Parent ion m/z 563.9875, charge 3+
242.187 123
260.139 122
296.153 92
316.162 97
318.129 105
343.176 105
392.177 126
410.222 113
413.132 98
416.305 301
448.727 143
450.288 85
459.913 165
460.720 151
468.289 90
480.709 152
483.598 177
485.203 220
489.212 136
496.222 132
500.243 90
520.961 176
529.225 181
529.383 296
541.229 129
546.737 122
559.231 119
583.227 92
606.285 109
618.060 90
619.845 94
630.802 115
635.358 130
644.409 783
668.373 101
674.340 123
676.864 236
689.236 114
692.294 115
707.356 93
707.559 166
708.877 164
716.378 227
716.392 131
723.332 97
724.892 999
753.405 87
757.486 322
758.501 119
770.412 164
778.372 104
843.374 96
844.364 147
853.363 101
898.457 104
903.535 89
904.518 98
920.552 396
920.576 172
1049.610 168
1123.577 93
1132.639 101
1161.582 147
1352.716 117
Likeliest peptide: LKPNSTEYIDILKR [0.99]
Modified residues: none
Order not shown by the fragments: L1-K2, P3-T6, L12-R14
Interpreted peaks:
| m/z | ion |
|---|---|
| 724.892 | y12^2 |
| 644.409 | y5 |
| 920.552 | y7 |
| 757.486 | y6 |
| 416.305 | y3 |
| 529.383 | y4 |
| 716.378 | y12-17^2 |
| 529.225 | int. PNSTE |
| 483.598 | y12^3 |
| 1049.610 | y8 |
| 770.412 | b7 |
| 1161.582 | b10 |
| 242.187 | b2 |
| 692.294 | int. PNSTEY |
| 318.129 | int. STE |
| 1132.639 | y9-18 |
| 903.535 | y7-17 |

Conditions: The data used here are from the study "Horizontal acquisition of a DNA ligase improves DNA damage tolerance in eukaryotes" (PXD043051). The sample was obtained from Adineta vaga. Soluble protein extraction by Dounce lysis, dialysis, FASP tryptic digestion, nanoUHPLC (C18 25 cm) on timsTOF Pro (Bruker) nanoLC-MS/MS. For digestion, trypsin was used. Instrument used: timsTOF Pro.